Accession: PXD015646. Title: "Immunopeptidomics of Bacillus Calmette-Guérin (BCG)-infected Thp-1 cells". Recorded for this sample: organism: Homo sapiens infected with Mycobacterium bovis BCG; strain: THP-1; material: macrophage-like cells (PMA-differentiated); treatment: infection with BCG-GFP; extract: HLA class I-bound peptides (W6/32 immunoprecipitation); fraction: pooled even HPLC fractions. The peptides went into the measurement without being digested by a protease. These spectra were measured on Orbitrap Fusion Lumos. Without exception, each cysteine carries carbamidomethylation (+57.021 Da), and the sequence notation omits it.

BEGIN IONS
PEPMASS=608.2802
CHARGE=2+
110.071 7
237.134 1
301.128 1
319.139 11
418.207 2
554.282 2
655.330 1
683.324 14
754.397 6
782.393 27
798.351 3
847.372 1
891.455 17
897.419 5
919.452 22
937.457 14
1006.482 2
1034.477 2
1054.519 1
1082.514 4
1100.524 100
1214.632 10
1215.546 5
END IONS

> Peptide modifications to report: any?
No modification to report.

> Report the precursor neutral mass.
1214.546 Da, found by subtracting 1.00728 from the m/z and multiplying the difference by 2.

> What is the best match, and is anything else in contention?
DPRYHEVHY, 99%

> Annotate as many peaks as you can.
y2	319.139
y3	418.207
y6	847.372
y8	1100.524
b6	798.351
b7	897.419
b8	1034.477
y2-H2O	301.128
y8-H2O	1082.514
a8	1006.482
precursor	1215.546
int(VH)	237.134
int(PRYH)	554.282
int(PRYHE)	683.324
int(PRYHEV)	782.393
imm(H)	110.071

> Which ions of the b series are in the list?
b6, b7 and b8.

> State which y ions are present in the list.
y2, y3, y6 and y8.